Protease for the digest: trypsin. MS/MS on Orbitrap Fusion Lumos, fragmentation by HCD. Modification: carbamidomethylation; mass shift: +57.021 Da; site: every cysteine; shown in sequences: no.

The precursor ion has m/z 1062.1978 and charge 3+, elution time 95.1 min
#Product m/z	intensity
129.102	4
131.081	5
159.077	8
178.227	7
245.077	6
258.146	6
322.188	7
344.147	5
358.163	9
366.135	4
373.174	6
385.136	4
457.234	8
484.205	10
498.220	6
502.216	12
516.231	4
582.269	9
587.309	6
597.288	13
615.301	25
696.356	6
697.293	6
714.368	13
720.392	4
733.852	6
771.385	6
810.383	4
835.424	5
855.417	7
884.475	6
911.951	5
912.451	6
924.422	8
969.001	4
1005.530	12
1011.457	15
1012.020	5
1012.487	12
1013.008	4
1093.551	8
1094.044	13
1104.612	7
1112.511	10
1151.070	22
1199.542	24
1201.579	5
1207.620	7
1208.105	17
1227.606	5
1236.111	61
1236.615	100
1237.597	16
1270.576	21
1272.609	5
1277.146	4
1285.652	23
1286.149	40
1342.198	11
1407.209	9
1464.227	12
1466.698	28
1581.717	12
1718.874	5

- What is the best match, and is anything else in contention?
    SAVDELVGIDYSLLKDPVASTSNLDMEFR - 0.99

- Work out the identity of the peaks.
  1236.615: y22++ isotope, 1236.111: y22++, 1286.149: y23++ isotope, 1466.698: y13, 615.301: b6, 1199.542: y10, 1285.652: y23++, 1151.070: y20++, 1270.576: y11, 1011.457: y8, 1094.044: y19++ isotope, 597.288: b6-H2O, 714.368: b7, 502.216: b5, 1464.227: y26++, 1581.717: y14, 1342.198: y24++, 484.205: b5-H2O, 1112.511: y9, 582.269: y4, 358.163: internal-DEL, 924.422: y7, 1093.551: y19++, 457.234: internal-VDEL, 159.077: b2, 1207.620: y21++, 855.417: y15++, 322.188: y2, 733.852: y13++, 373.174: b4, 258.146: b3, 697.293: y5, 587.309: a6, 912.451: y16++ isotope, 771.385: b8, 884.475: b9, 245.077: internal-DE, 696.356: b7-H2O, 131.081: a2, 1227.606: y22-NH3++, 344.147: internal-VDE, 911.951: y16++, 1012.020: y18++, 1718.874: b16, 1277.146: y23-NH3++, 810.383: y6

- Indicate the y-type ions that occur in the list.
  y2, y4, y5, y6, y7, y8, y9, y10, y11, y13, y14, y15, y16, y18, y19, y20, y21, y22, y23, y24 and y26.

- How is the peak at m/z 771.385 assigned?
  m/z 771.385: b8, the first 8 residues (SAVDELVG), charge 1+.

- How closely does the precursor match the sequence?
  Expected m/z 1062.1955; deviation +2.2 ppm.